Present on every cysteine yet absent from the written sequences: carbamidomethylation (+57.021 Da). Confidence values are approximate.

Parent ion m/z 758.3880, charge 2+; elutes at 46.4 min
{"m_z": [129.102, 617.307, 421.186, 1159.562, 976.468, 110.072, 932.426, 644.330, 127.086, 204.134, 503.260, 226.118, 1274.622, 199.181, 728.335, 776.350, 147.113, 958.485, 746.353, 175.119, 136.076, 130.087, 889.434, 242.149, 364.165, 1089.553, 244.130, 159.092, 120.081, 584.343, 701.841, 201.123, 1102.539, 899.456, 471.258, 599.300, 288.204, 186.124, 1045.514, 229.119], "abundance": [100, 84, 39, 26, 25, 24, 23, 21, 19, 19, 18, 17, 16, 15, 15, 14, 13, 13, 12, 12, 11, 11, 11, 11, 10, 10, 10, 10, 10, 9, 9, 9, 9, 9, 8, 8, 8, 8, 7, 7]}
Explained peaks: y1 +K = 147.113, y2 +G = 204.134, y3 +C = 364.165, y4 +G = 421.186, y6 +PV = 617.307, y7 +E = 746.353, y8 +W = 932.426, y9 +L = 1045.514, y10 +G = 1102.539, y11 +G = 1159.562, y12++ +K = 644.330, y13++ +D = 701.841, b2 +LD = 229.119, b5 +KGG = 471.258, b6 +L = 584.343, b8 +WE = 899.456, y1-H2O = 129.102, y1-NH3 = 130.087, y2-H2O = 186.124, y7-H2O = 728.335, a2 = 201.123, int. DK = 244.130, immonium W = 159.092
Leading candidate: LDKGGLWEPVGCGK
Estimated confidence: 0.99
Chemical formula: C67H106N18O20S
Error: +4.2 ppm
Bonds covered: 12 of 13
Protein match: C-type lectin domain-containing protein (DPMN_159138, A0A9D4IMM0)
Precursor neutral mass: 1514.761 Da
Residues the ladder does not order: P9-V10

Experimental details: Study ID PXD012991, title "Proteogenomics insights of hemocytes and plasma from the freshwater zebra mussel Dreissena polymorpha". Sample source (organism): Dreissena polymorpha. The digesting enzyme was trypsin. Instrument | Q Exactive.